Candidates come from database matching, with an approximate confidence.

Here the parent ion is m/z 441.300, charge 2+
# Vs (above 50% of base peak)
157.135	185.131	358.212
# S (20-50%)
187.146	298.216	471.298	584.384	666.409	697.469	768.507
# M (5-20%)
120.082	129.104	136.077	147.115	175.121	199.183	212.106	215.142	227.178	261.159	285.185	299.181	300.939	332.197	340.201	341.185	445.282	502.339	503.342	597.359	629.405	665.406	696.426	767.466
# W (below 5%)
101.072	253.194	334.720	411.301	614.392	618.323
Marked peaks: 147.115 (y1 +K), 261.159 (y2 +N), 358.212 (y3 +P), 471.298 (y4 +L), 584.384 (y5 +I), 697.469 (y6 +L), 768.507 (y7 +A), 185.131 (b2 +IA), 298.216 (b3 +L), 411.301 (b4 +I), 129.104 (y1-H2O), 340.201 (y3-H2O), 341.185 (y3-NH3), 157.135 (a2), 199.183 (int. LI-CO), 212.106 (int. PN), 227.178 (int. LI)
Suggested sequence: IALILPNK
Confidence: 99%
Modified residues: none
Cleavages seen: 7 of 7
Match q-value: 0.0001
Precursor neutral mass: 880.585 Da

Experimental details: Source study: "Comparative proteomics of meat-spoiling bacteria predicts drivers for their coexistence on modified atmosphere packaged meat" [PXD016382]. Proteolysis: trypsin. Tandem mass spectra were obtained on Q Exactive HF-X by means of HCD fragmentation.